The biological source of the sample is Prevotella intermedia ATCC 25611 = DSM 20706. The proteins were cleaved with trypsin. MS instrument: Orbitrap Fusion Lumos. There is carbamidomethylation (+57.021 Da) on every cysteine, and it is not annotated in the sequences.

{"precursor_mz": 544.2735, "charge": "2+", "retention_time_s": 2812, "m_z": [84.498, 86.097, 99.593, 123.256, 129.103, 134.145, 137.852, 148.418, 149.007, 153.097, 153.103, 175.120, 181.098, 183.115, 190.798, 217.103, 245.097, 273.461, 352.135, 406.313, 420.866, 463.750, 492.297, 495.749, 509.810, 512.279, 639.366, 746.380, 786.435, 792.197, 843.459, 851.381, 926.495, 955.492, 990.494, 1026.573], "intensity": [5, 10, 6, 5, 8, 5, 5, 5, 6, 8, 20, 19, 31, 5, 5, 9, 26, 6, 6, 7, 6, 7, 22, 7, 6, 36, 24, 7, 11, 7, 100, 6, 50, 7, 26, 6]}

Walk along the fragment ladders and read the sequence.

The precursor sits at m/z 544.2735 with charge 2+, so the neutral mass is 1086.532 Da.

y series, C-terminal residue first, counted from water plus a proton (19.018):
y1 175.120: +156.102 = R
y(n) 492.297: +317.177 = a gap (residues unknown)
y(n) 639.366: +147.069 = F
y(n) 786.435: +147.069 = F
y(n) 843.459: +57.024 = G
y(n) 990.494: +147.035 = M(+15.99)
The gap from the last y ion to the whole peptide (MH+) is 97.05, which corresponds to P

The steps fix PM[Oxidation]GFF[317.177 Da]R, where a mass stands for residues that they leave open.

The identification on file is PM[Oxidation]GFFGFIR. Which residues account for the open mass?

- GFI: calculated 317.174, observed 317.177
Whole peptide: calculated 1086.532 Da, measured 1086.532.

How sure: very high, 99%
Assignments: 86.097 (Imm-L/I), 175.120 (y1), 181.098 (b2-CH4SO), 217.103 (a2), 245.097 (b2), 352.135 (int(M[Oxidation]GF)), 463.750 (y8-CH4SO(2+)), 492.297 (y4), 495.749 (y8(2+)), 512.279 (prec-CH4SO(2+)), 639.366 (y5), 786.435 (y6), 843.459 (y7), 926.495 (y8-CH4SO), 990.494 (y8)